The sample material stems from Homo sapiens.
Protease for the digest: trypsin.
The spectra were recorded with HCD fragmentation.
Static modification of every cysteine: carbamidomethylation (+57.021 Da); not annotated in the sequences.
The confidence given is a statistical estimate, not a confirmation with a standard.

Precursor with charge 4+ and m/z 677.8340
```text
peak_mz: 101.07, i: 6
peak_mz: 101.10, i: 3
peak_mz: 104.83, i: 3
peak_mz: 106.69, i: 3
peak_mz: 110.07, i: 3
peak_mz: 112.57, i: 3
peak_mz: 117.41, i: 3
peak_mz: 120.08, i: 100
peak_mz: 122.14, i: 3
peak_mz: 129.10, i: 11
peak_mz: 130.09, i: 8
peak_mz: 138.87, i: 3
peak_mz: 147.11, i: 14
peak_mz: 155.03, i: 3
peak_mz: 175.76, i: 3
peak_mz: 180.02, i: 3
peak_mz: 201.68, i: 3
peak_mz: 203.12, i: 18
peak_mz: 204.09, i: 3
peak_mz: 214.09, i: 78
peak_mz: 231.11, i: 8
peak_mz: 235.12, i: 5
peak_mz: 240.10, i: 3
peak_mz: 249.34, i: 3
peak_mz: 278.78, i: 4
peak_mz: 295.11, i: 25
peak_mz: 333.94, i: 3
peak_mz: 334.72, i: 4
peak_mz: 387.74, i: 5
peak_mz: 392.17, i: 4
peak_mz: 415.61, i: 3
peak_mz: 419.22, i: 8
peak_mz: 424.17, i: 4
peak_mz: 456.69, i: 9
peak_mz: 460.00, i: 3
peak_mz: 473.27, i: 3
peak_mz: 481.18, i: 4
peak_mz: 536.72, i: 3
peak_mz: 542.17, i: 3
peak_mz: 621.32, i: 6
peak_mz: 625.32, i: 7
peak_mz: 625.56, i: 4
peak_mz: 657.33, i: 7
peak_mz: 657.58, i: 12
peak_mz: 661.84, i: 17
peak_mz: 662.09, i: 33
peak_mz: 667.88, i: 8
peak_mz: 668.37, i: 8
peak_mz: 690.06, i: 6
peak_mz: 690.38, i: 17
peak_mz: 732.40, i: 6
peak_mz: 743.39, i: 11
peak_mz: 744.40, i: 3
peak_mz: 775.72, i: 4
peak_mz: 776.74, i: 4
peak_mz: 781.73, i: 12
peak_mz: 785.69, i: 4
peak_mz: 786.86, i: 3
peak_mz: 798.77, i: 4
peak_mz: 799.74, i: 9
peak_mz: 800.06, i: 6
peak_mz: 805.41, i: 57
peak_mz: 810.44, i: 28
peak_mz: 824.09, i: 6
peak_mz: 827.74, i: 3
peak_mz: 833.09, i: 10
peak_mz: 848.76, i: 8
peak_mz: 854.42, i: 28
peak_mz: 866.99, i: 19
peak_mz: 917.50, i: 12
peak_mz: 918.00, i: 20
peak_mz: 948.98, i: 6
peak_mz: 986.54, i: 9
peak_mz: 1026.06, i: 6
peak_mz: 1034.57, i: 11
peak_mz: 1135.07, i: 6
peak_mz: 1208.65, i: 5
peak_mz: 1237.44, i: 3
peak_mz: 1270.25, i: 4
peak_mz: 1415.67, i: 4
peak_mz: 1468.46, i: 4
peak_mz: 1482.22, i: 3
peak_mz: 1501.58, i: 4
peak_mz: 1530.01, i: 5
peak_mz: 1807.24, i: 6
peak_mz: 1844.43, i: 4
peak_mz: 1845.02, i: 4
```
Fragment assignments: 147.11 = y1; 419.22 = y4; 667.88 = y12^2; 732.40 = y13^2; 810.44 = y15^2; 866.99 = y16^2; 917.50 = y17^2; 1034.57 = y19^2; 690.06 = y19^3; 743.39 = y20^3; 781.73 = y21^3; 805.41 = y22^3; 854.42 = y23^3; 295.11 = b2; 481.18 = b4; 129.10 = y1-18; 130.09 = y1-17; 1026.06 = y19-17^2; 231.11 = b2-64; 661.84 = p-64^4; 235.12 = internal PH; 101.07 = Imm-Q; 110.07 = Imm-H; 120.08 = Imm-F; 662.09 = p-64^4 isotope; 918.00 = y17^2 isotope
Match: FM(ox)ADCPHTIGVEFGTRIIEVSGQK (99%)
Mods: oxidation on M2 | Calculated mass: 2707.3098 Da | Error: -1.1 ppm | Intensity explained: 55% | Cleavages seen: 12 of 23 | Residues whose order the peaks leave open: P6-H7, G10-V11, F13-V20, S21-Q23